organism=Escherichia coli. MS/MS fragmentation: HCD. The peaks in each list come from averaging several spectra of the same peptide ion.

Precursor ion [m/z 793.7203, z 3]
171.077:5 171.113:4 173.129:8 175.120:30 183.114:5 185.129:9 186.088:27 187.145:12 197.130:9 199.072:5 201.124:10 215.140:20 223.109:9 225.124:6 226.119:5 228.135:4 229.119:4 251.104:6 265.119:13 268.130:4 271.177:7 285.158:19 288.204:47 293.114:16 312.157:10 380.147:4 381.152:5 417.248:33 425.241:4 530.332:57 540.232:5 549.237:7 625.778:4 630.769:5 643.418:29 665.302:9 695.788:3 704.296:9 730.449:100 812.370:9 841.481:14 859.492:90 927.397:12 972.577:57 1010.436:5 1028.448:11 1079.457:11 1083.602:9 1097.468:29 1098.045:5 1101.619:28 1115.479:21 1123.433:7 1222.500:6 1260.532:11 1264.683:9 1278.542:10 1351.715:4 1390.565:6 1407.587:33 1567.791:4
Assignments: 730.449 [y6], 859.492 [y7], 530.332 [y4], 972.577 [y8], 288.204 [y2], 417.248 [y3], 1407.587 [b12], 175.120 [y1], 1097.468 [b10-18], 643.418 [y5], 1101.619 [y9], 186.088 [b2], 1115.479 [b10], 285.158 [b3], 293.114 [internal-YE], 841.481 [y7-18], 265.119 [internal-YE-28], 927.397 [b8], 1260.532 [b11-18], 1028.448 [b9], 201.124 [internal-SL], 1278.542 [b11], 665.302 [b6], 1083.602 [y9-18], 704.296 [b12^2], 812.370 [b7], 223.109 [internal-SY-28], 1264.683 [y10], 173.129 [internal-SL-28], 549.237 [b10-18^2], 271.177 [y2-17], 1390.565 [b12-17], 251.104 [internal-SY], 1010.436 [b9-18], 183.114 [internal-SL-18], 630.769 [b11-18^2], 381.152 [internal-ENH], 1567.791 [y13], 1351.715 [y11], 380.147 [internal-SYE], 171.113 [internal-AV], 229.119 [internal-VE], 268.130 [b3-17], 695.788 [b12-17^2]
Best candidate: NAVENHFDTSYELESLLELR
Estimated confidence: 0.99
Other candidates: none
Mods: none | Calculated monoisotopic mass: 2378.1390 Da | Order not shown by the fragments: N1-A2, E4-H6